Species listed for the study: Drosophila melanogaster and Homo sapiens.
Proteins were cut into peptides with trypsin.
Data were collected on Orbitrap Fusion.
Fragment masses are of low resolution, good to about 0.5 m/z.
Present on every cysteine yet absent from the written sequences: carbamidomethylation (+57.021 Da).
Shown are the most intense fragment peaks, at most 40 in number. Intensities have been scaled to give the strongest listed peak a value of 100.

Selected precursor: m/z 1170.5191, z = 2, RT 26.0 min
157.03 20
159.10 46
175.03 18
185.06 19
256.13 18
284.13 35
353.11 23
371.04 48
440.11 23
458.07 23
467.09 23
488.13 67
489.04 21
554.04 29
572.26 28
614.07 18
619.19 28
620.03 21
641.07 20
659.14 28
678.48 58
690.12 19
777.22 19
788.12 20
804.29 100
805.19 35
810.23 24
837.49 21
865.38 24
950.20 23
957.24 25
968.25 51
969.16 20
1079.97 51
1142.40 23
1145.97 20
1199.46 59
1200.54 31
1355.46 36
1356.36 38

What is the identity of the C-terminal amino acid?
R (arginine).

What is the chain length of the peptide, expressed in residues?
The peptide is 20 residues long.

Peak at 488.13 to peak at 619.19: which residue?
For a gap of 131.06, the match is methionine (M), with residue mass 131.04.

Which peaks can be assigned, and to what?
175.03 y1 +R
488.13 y4 +PSE
619.19 y5 +M
804.29 y7 +GQ
1355.46 y12
678.48 y12^2
185.06 b2 +SP
371.04 b3 +W
458.07 b4 +S
659.14 b6 +NS
353.11 b3-H2O
440.11 b4-H2O
554.04 b5-H2O
641.07 b6-H2O
968.25 b8-NH3
957.24 a8
157.03 a2 or y1-H2O
572.26 b5 or y10-H2O^2
159.10 immonium W
489.04 y4+i
805.19 y7+i
969.16 b8-NH3+i

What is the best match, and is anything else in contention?
1. SPWSNSYYPPLEDGQMPSER: high, 99%

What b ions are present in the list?
b2, b3, b4 and b6.

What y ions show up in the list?
y1, y4, y5, y7 and y12.

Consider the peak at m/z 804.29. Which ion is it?
Peak at m/z 804.29, assigned y7: the last 7 residues (GQMPSER), charge 1+.